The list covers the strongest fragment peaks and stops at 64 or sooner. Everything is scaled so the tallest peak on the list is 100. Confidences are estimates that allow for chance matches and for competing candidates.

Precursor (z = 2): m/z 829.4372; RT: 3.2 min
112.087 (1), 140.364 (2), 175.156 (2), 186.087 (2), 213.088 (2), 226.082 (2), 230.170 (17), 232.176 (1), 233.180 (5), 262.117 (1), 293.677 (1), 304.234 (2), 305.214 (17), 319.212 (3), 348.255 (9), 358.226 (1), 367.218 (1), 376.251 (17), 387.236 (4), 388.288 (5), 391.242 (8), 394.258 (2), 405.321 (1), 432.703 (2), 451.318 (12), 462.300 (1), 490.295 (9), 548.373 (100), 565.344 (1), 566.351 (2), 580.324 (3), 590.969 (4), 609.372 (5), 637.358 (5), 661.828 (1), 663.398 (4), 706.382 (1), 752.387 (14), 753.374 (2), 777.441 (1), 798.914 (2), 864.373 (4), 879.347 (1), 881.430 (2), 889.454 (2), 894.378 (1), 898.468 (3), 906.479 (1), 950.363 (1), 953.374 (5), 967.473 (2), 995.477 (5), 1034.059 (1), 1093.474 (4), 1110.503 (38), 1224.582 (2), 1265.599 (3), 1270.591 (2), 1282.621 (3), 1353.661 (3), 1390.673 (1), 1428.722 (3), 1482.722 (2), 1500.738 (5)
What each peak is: 213.088 DP internal, 262.117 NF internal, 305.214 intact tag, 348.255 a1, 376.251 b1, 451.318 y1, 462.300 a2, 490.295 b2, 548.373 y2, 609.372 a3, 637.358 b3, 663.398 y3, 752.387 b4, 777.441 y4, 881.430 b5, 889.454 y5-NH3, 906.479 y5, 967.473 a6, 995.477 b6, 1093.474 b7-NH3, 1110.503 b7, 1265.599 y8-NH3, 1282.621 y8
Possible peptides:
  [+304.2071]-ANFDENDPK[+304.2071] (99%)
Modifications: a TMTpro tag on the N-terminus and a TMTpro tag on K9 | Precursor error: -0.4 ppm | Intensity explained: 69% | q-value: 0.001 | Protein's organism: Homo sapiens | Neutral mass: 1656.860 Da | Termini: one end was not made by the enzyme

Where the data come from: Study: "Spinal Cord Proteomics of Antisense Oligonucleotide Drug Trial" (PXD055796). In terms of species, the sample is from Homo sapiens. Sample conditions: run type: fraction series; material: spinal cord tissue; extract: high-pH reversed-phase peptide fraction; fraction: 55. For digestion, trypsin was used. Mass spectrometer: Orbitrap Astral. Fragmentation method: HCD.